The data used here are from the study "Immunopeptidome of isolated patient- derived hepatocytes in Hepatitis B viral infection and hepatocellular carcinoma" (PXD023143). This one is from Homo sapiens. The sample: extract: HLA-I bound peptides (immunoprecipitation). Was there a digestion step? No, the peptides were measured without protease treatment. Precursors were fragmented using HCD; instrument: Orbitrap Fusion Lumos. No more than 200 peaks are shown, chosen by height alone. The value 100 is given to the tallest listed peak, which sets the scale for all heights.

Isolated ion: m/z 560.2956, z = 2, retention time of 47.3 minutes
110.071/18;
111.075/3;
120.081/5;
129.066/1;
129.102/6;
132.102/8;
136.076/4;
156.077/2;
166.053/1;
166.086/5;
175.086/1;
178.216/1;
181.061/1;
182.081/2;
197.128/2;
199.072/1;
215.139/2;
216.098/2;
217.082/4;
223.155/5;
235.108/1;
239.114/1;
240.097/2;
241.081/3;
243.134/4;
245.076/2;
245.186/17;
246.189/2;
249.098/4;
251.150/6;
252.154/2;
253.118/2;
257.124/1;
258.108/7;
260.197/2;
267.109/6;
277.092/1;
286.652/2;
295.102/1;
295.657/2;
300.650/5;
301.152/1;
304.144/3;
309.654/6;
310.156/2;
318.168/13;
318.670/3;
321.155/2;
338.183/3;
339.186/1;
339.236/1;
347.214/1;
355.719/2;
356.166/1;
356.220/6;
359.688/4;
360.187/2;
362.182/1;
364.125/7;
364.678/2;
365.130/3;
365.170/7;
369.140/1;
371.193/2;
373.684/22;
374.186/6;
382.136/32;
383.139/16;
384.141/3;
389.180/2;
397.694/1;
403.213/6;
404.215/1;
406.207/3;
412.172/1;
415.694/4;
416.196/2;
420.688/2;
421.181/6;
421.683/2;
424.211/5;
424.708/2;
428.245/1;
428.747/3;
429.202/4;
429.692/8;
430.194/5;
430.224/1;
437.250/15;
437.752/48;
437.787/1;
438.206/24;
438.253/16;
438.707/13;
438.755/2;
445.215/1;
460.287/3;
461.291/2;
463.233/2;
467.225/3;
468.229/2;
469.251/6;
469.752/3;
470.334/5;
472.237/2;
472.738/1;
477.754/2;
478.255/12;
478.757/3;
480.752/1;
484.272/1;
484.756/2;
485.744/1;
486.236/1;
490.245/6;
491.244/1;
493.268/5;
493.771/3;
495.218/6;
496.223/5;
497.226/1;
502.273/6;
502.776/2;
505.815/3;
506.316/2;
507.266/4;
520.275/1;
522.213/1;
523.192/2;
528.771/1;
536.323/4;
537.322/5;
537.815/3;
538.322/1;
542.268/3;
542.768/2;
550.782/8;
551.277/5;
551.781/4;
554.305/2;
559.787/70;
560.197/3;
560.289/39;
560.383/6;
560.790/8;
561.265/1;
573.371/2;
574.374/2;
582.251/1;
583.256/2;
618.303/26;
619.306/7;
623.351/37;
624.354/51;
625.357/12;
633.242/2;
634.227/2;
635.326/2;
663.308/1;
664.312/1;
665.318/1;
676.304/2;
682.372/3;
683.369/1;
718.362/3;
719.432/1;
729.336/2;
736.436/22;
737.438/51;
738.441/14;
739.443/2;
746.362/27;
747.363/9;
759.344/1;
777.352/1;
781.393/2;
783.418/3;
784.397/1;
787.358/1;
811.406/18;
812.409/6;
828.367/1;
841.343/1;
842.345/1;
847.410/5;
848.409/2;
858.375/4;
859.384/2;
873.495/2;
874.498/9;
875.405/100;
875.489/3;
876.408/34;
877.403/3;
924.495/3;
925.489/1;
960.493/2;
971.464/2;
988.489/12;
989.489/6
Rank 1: M(ox)RVSQQELL
Chance of being right: 0.99
Formula: C46H82N14O16S; Theoretical neutral mass: 1118.5754 Da; Precursor mass error: +1.1 ppm; Explained intensity: 35%; Cleavages seen: 7 of 8; Protein: DCC-interacting protein 13-beta (APPL2, Q8NEU8); Neutral mass: 1118.577 Da; Stretches of unproven order: M1-R2
Matched peaks: 132.102 y1; 245.186 y2; 304.144 b2; 403.213 b3; 490.245 b4; 618.303 b5; 309.654 b5++; 746.362 b6; 373.684 b6++; 875.405 b7; 438.206 b7++; 988.489 b8; 356.220 y3-H2O; 484.272 y4-H2O; 472.237 b4-H2O; 554.305 b5-CH4SO; 300.650 b5-H2O++; 729.336 b6-NH3; 364.678 b6-H2O++; 365.170 b6-NH3++; 811.406 b7-CH4SO; 858.375 b7-NH3; 429.202 b7-H2O++; 429.692 b7-NH3++; 924.495 b8-CH4SO; 971.464 b8-NH3; 485.744 b8-H2O++; 486.236 b8-NH3++; 718.362 a6; 847.410 a7; 960.493 a8; 371.193 internal-QEL; 246.189 y2 isotope; 301.152 b5-H2O++ isotope; 310.156 b5++ isotope; 374.186 b6++ isotope; 404.215 b3 isotope; 430.194 b7-NH3++ isotope; 438.707 b7++ isotope; 491.244 b4 isotope; 619.306 b5 isotope; 747.363 b6 isotope; 812.409 b7-CH4SO isotope; 848.409 a7 isotope; 859.384 b7-NH3 isotope; 876.408 b7 isotope; 989.489 b8 isotope
Looks chimeric with: DEHLSVVRY, charge 2, m/z 559.29; its peaks: 182.081 y1; 245.076 b2; 338.183 y2; 382.136 b3; 437.250 y3; 495.218 b4; 536.323 y4; 582.251 b5; 623.351 y5; 736.436 y6; 873.495 y7